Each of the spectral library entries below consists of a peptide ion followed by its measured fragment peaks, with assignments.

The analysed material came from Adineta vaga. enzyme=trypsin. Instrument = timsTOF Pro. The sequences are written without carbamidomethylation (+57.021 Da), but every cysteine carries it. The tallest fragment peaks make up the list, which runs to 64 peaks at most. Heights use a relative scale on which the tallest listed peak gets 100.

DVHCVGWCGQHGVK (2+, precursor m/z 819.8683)
237.136   6 internal VH
287.135   8
298.096   11 internal HC
303.204   7 y3
306.155   7
321.160   7
352.162   20 b3
387.184   6
397.164   8 internal VHC
407.146   10
421.185   10
422.249   5 y4-H2O
440.259   17 y4
484.199   8 a4
512.193   51 b4
514.185   10
525.241   5
544.194   5
570.273   6
570.284   7
592.230   7
599.345   8
611.263   33 b5
625.341   7 y6
626.347   7
640.268   9
644.788   9
649.339   6
651.322   7
654.777   7
659.765   5 b11-H2O++
659.806   6
668.254   6
668.285   12 b6
678.338   12
689.799   5
697.280   28 b12++
712.821   63 y12++
712.854   5
716.354   27
746.815   17 b13++
747.819   18
760.383   11
762.363   8 y13++
762.852   7
768.885   100
774.865   6
781.856   7
785.373   17 y7
787.399   5
810.951   5
811.364   28 precursor-NH3++
821.925   13
823.691   6
826.370   7 a7
854.364   5 b7
859.433   8
971.454   9 y8
986.399   5
1028.474   74 y9
1127.539   25 y10
1137.538   9
1203.459   6
1287.575   16 y11
Match confidence: near certain